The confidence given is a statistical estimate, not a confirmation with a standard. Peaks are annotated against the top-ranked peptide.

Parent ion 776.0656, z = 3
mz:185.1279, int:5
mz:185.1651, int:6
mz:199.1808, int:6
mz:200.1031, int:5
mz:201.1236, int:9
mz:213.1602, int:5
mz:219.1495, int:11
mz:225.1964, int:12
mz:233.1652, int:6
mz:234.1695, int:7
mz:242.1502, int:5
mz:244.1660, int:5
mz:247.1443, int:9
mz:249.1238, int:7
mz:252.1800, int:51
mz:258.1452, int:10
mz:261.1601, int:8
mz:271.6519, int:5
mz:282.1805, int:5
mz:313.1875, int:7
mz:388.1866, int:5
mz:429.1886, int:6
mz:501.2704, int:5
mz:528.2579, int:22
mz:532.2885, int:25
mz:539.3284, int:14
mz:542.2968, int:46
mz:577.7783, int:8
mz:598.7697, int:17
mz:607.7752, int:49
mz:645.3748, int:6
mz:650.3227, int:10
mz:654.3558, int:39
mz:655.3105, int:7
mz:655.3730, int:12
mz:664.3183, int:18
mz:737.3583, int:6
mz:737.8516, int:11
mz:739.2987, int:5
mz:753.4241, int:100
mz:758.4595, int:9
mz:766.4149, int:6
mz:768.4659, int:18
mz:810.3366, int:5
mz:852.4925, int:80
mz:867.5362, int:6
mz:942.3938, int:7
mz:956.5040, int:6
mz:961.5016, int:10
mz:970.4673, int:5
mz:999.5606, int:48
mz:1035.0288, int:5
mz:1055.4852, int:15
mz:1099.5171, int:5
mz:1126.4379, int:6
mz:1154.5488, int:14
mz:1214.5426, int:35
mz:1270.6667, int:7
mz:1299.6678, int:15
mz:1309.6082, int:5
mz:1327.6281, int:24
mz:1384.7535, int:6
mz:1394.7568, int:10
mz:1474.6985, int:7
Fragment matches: SL internal at 201.1236; FV-CO internal at 219.1495; y(2)-H2O at 234.1695; FV internal at 247.1443; TF internal at 249.1238; y(2) at 252.1800; b(3) at 258.1452; y(5)-H2O(2+) at 261.1601; y(5) at 539.3284; b(11)-H2O(2+) at 598.7697; b(11)(2+) at 607.7752; y(6) at 654.3558; b(12)-H2O(2+) at 655.3105; b(12)(2+) at 664.3183; b(13)(2+) at 737.8516; y(7) at 753.4241; y(8) at 852.4925; b(9) at 970.4673; y(9) at 999.5606; y(18)(2+) at 1035.0288; b(10) at 1099.5171; b(11) at 1214.5426; b(12)-H2O at 1309.6082; b(12) at 1327.6281; b(13) at 1474.6985
Best candidate: VGTFADK[Label:13C(6)15N(2)]QDEDLFVVDSSLPK[Label:13C(6)15N(2)] (99%)
Modified residues: a heavy SILAC label on K7 and a heavy SILAC label on K21
Molecular formula: C91[13C]12H160N20[15N]4O36
Monoisotopic mass: 2325.1711 Da
Precursor error: +1.7 ppm
Share of listed intensity explained: 61%
Order not fixed by the main ion series: V1-T3, F4-D9, S17-L19, P20-K21

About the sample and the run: Sample source (organism): Drosophila melanogaster. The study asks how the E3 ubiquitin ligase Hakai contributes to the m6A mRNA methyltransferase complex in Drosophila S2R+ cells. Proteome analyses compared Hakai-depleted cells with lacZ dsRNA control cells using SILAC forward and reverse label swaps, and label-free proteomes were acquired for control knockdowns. The sample: strain: S2R+; material: cells; silac mix: Hakai knockdown (heavy) vs lacZ control knockdown (light), forward. enzyme=trypsin. Spectra from Q Exactive Plus, fragmentation method HCD.